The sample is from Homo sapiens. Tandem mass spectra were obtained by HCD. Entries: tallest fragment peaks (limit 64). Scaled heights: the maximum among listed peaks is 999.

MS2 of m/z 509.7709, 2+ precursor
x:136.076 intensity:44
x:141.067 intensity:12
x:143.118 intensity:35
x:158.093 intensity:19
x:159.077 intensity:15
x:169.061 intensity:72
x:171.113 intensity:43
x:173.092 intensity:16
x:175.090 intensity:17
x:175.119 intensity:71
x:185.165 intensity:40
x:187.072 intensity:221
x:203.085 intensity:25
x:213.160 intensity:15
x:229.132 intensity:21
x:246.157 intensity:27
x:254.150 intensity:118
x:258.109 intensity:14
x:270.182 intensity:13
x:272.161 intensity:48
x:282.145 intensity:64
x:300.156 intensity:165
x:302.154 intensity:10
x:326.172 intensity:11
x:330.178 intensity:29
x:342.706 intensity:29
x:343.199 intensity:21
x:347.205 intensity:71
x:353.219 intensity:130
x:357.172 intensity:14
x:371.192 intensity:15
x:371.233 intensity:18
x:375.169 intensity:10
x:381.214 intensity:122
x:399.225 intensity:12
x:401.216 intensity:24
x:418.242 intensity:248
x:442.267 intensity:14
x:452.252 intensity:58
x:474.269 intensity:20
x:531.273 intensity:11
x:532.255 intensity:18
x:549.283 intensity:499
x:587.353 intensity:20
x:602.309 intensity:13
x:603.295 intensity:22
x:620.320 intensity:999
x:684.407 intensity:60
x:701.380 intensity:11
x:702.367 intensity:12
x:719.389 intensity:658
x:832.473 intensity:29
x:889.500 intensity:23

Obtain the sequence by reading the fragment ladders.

The uncharged mass of the precursor at m/z 509.7709 (2+) is 1017.527 Da.

y series from the C-terminal end, starting value H2O + H+ (19.018):
y1 175.119: +156.101 = R
y2 246.157: +71.038 = A
y3 347.205: +101.048 = T
y4 418.242: +71.037 = A
y5 549.283: +131.041 = M
y6 620.320: +71.037 = A
y7 719.389: +99.069 = V
y8 832.473: +113.084 = L/I
y9 889.500: +57.027 = G
Remainder from the last y ion to MH+: 129.03 = E

b series, N-terminal residue first, counted from a proton (1.007):
b(n) 187.072: +186.065 = a gap that fits W, or A + D, or E + G (order open)
b(n) 300.156: +113.084 = L/I
b(n) 399.225: +99.069 = V

With a calculated mass of 1017.528 Da, EGIVAMATAR is the matched peptide. These steps cannot tell L from I.

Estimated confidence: 99%
Assignments:
int(GI-CO)	143.118
y1-NH3	158.093
a2	159.077
b2-H2O	169.061
int(GI)	171.113
int(AT)	173.092
int(AM-CO)	175.090
y1	175.119
int(IV-CO)	185.165
b2	187.072
int(AM)	203.085
int(IV)	213.160
y2-NH3	229.132
y2	246.157
int(GIV)	270.182
a3	272.161
b3-H2O	282.145
b3	300.156
y6-NH3^2	302.154
y3-NH3	330.178
y3	347.205
a4	371.233
int(AMAT)	375.169
b4-H2O	381.214
b4	399.225
y4-NH3	401.216
y4	418.242
b5-H2O	452.252
y5-H2O	531.273
y5-NH3	532.255
y5	549.283
y6-H2O	602.309
y6-NH3	603.295
y6	620.320
y7-H2O	701.380
y7-NH3	702.367
y7	719.389
y8	832.473
y9	889.500